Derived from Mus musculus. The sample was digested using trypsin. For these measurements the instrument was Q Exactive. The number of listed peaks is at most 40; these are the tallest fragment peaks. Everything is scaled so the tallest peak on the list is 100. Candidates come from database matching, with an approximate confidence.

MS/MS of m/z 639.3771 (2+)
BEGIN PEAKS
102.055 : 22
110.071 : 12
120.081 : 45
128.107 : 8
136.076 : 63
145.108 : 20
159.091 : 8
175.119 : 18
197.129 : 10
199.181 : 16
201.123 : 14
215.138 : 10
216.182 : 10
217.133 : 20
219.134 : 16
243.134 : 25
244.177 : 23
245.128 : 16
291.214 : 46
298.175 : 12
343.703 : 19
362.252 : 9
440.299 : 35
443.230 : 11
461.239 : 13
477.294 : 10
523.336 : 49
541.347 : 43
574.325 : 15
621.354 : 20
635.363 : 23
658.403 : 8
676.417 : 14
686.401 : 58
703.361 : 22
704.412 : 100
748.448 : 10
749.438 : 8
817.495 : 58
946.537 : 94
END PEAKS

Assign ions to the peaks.
102.06 is imm(E), 136.08 is imm(Y), 145.11 is tag ion, 197.13 is int. PV, 201.12 is y2-H2O, 215.14 is int. LE-CO, 216.18 is a1, 219.13 is y2, 243.13 is int. LE, 244.18 is b1, 298.18 is int. PVT, 440.30 is b3, 461.24 is int. PVTY, 523.34 is b4-H2O, 541.35 is b4, 574.33 is int. PVTYL, 676.42 is a5, 686.40 is b5-H2O, 704.41 is b5, 817.50 is b6, 946.54 is b7

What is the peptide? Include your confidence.
(itraq4)-VPVTYLELLS
Confidence: 0.99

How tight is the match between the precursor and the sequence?
A theoretical m/z of 639.3773 puts the error at -0.3 ppm.

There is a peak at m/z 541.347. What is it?
m/z 541.347: b4, the first 4 residues (VPVT), charge 1+.

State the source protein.
Endophilin-B2 (Sh3glb2, Q8R3V5), residues 391 to 400.